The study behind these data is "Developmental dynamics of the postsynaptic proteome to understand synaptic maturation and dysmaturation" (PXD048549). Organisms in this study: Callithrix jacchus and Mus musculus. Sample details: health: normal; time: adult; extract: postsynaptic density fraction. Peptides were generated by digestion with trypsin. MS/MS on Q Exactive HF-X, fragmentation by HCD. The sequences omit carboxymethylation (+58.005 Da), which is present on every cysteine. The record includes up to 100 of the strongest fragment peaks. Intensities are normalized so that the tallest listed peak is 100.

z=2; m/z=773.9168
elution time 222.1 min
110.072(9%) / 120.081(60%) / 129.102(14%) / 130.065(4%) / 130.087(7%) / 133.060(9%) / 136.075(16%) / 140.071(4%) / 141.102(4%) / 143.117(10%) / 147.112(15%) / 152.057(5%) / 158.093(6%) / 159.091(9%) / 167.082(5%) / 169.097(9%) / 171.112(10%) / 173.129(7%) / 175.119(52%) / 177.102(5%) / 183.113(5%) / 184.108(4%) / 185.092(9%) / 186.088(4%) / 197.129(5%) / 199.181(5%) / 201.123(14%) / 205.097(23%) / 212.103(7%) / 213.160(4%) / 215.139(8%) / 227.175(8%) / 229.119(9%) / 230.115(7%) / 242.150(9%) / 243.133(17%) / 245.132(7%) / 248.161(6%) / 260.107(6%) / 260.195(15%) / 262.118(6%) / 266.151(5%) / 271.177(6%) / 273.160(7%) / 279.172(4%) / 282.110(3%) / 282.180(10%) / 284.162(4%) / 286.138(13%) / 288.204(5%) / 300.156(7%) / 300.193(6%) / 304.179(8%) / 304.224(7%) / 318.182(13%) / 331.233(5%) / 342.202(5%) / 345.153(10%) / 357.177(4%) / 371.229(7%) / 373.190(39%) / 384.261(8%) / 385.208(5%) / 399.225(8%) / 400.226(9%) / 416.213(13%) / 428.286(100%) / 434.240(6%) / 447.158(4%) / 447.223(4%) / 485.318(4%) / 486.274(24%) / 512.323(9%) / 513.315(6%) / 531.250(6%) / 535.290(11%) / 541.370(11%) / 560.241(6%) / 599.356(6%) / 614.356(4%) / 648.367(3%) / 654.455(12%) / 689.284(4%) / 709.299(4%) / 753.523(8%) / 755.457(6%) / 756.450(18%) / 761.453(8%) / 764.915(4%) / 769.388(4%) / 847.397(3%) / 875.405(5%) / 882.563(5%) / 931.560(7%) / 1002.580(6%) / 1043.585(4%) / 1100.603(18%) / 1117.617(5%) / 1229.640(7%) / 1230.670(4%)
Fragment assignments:
  147.112 y1 +K
  260.195 y2 +L
  331.233 y3 +A
  428.286 y4 +P
  541.370 y5 +I
  654.455 y6 +L
  753.523 y7 +V
  882.563 y8 +E
  1043.585 y9 +C
  1100.603 y10 +G
  1229.640 y11 +E
  205.097 b2 +FG
  318.182 b3 +L
  447.223 b4 +E
  129.102 y1-18
  130.087 y1-17
  177.102 a2
  764.915 p-18^2
  282.180 IPA internal
  300.156 GLE internal
  342.202 EVL internal
  357.177 GLEG internal
  120.081 imm F
First choice: FGLEGCEVLIPALK
Certainty: very high
Monoisotopic mass: 1545.8113 Da
Precursor error: +5.0 ppm
Share of listed intensity explained: 36%
Bond coverage: 12 of 13
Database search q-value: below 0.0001
Neutral mass: 1545.819 Da
Stretches of unproven order: F1-G2